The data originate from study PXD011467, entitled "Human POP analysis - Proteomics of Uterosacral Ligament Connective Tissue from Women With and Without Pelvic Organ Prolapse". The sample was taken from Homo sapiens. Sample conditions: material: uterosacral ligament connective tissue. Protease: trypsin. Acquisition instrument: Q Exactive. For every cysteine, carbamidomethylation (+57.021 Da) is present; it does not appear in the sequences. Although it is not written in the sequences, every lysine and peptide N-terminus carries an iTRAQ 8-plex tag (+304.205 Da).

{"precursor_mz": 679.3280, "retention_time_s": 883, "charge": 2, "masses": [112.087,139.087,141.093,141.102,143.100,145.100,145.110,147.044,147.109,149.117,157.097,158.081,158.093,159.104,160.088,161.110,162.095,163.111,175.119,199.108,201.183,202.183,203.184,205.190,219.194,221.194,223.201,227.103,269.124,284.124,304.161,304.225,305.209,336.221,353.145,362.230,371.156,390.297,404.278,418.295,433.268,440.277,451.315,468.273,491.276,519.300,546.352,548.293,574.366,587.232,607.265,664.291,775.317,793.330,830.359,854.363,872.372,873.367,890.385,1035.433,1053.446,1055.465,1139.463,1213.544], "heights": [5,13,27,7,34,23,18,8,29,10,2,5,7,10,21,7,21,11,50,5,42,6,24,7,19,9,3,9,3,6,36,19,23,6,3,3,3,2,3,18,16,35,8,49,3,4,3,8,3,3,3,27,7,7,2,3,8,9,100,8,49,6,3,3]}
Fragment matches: [(112.09, "imm(R-NH3)"), (158.09, "y1-NH3"), (175.12, "y1"), (284.12, "internal PEG"), (304.16, "y2"), (371.16, "internal PEGS"), (440.28, "a1"), (468.27, "b1"), (587.23, "internal PEGSSE"), (607.27, "y5"), (664.29, "y6"), (775.32, "y7-H2O"), (793.33, "y7"), (872.37, "y8-H2O"), (873.37, "y8-NH3"), (890.39, "y8")]
Putative peptide: YPEGSSEER
Confidence: confident, 99%
Theoretical neutral mass: 1356.6464 Da
Share of listed intensity explained: 38%
Residues the ladder does not order: S5-E7